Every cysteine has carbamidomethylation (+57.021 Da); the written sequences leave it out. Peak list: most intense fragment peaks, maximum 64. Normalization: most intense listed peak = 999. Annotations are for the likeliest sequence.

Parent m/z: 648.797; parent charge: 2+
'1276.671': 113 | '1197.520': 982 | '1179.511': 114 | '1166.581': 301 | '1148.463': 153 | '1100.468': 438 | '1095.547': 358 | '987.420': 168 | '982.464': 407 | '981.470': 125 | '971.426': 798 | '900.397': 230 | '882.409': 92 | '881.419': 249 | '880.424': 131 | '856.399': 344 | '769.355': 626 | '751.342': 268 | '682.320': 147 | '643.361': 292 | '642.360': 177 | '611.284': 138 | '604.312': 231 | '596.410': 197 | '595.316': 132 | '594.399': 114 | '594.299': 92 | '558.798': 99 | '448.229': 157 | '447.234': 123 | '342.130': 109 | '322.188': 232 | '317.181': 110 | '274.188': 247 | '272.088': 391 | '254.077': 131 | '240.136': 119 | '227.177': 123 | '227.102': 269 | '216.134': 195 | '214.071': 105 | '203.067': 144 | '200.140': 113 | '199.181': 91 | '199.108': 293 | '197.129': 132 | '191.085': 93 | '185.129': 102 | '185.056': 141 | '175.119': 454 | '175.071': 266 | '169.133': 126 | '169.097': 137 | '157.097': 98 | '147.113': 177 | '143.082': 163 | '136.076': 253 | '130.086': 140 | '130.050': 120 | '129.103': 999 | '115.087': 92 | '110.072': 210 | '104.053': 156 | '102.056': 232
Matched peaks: 102.056: imm. E | 136.076: imm. Y | 169.133: a2 | 175.119: y1 | 197.129: b2 | 342.130: internal-PEN[+0.9840] | 856.399: y7 | 971.426: y8 | 1100.468: y9 | 1179.511: y10-18 | 1197.520: y10
Proposed peptides:
  VPEN[+0.9840]GTCTVYR (near certain)
Modifications: deamidation on N4; Elemental formula: C54H85N15O20S; Explained intensity: 27%; Cleavages seen: 5 of 10; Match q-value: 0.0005; Protein match: threonine--tRNA ligase (Tb05.28F8.150, Q57W54); Neutral mass: 1295.579 Da

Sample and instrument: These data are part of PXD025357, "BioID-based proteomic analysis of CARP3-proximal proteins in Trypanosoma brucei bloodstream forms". Sample from Trypanosoma brucei. Conditions of this sample: material: cells; time: bloodstream form. Digested with trypsin. Analysis was carried out on Q Exactive. Multiply charged fragments may be listed at their singly charged m/z, since the data were charge-deconvoluted.